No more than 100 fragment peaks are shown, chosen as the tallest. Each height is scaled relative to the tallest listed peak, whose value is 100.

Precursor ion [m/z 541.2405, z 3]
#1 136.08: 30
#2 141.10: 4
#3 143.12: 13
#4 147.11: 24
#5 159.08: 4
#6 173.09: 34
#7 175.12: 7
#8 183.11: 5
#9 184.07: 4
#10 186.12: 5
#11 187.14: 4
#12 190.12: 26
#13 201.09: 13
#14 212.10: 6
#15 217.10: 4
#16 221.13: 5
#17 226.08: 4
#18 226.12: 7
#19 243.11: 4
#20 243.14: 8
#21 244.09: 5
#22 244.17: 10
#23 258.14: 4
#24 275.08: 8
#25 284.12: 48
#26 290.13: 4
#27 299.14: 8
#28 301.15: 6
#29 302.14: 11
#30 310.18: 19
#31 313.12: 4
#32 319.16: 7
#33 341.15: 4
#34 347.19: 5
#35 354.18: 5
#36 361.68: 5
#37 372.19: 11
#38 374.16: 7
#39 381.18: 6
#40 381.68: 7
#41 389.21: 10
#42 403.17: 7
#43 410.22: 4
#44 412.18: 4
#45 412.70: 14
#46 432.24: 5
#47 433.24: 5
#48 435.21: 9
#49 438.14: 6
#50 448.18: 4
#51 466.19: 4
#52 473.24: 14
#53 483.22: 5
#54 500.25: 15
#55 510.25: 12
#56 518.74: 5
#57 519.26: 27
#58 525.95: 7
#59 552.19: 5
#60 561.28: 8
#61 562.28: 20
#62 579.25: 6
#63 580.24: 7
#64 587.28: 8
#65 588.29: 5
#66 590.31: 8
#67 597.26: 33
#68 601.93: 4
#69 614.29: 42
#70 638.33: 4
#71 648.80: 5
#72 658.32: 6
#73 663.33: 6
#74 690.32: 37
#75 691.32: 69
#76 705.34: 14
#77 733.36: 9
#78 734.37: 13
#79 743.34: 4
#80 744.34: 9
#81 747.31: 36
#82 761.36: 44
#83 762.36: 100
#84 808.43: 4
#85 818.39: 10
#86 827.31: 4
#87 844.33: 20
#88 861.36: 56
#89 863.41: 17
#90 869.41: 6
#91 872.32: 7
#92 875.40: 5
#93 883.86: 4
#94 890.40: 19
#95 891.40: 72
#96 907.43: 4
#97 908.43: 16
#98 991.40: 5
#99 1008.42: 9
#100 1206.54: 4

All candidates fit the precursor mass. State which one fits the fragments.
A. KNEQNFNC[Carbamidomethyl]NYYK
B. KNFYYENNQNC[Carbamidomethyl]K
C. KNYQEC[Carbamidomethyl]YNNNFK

Answer: A

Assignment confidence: 0.99
Peaks accounted for: 136.08 Y immonium | 147.11 y1 | 226.12 b2-NH3 | 243.14 b2 | 299.14 b5-NH3 2+ | 310.18 y2 | 354.18 b3-H2O | 372.19 b3 | 374.16 y5 2+ | 381.18 b6 2+ | 438.14 internal C[Carbamidomethyl]NY | 473.24 y3 | 483.22 b4-NH3 | 500.25 b4 | 552.19 internal NC[Carbamidomethyl]NY | 587.28 y4 | 588.29 y4 isotope | 597.26 b5-NH3 | 614.29 b5 | 733.36 a6 | 743.34 b6-H2O | 747.31 y5 | 761.36 b6 | 844.33 y6-NH3 | 861.36 y6 | 875.40 b7 | 991.40 y7-NH3 | 1008.42 y7